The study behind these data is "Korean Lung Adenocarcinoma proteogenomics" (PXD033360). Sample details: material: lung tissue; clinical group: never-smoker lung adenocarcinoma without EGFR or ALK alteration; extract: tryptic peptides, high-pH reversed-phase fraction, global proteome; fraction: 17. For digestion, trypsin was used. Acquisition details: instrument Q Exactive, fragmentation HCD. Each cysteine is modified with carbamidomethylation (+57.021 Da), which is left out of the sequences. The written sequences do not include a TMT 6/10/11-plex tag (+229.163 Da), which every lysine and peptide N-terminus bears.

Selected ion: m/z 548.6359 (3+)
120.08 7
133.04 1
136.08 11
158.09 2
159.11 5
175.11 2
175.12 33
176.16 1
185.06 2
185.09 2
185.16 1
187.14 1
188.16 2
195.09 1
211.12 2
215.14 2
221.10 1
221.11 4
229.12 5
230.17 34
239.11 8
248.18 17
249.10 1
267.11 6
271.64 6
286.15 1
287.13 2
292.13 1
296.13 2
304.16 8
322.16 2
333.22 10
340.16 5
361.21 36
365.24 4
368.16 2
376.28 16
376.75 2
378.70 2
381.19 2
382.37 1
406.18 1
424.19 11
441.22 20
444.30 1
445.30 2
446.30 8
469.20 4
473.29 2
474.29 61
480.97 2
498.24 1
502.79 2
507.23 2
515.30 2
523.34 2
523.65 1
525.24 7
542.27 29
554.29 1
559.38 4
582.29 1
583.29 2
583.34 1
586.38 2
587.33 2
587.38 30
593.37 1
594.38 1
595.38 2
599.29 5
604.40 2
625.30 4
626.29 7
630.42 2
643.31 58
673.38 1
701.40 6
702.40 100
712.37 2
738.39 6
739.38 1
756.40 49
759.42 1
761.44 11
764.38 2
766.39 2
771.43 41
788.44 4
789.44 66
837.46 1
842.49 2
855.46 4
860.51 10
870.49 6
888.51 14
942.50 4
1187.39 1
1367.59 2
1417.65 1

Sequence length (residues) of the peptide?
It contains 12 residues.

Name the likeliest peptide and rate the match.
MLLDSVLTTHER [99%]

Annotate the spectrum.
mz,ion
702.40,b4
789.44,b5
474.29,b2
643.31,y5
756.40,y6
771.43,b5-H2O
361.21,b1
230.17,tag ion
175.12,y1
587.38,b3
542.27,y4
441.22,y3
888.51,b6
424.19,y3-NH3
761.44,a5
333.22,a1
860.51,a6
239.11,TH internal
304.16,y2
446.30,a2
525.24,y4-NH3
626.29,y5-NH3
870.49,b6-H2O
267.11,HE internal
738.39,y6-H2O
271.64,y4 2+
229.12,LD internal
340.16,TTH internal
855.46,y7
469.20,TTHE internal
559.38,a3
625.30,y5-H2O
221.11,y3 2+
942.50,y8
287.13,y2-NH3
211.12,TH-CO internal
215.14,LT internal
158.09,y1-NH3
378.70,y6 2+
322.16,y5 2+
368.16,THE internal
739.38,y6-NH3
221.10,TH-H2O internal
187.14,LT-CO internal
286.15,y2-H2O
837.46,y7-H2O
249.10,HE-H2O internal

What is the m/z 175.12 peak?
m/z 175.12 represents y1, namely the last residue (R), charge 1+.

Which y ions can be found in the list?
y1, y2, y3, y4, y5, y6, y7 and y8.

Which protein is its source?
Large ribosomal subunit protein mL48 (MRPL48, Q96GC5), residues 144 to 155.

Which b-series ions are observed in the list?
b1, b2, b3, b4, b5 and b6.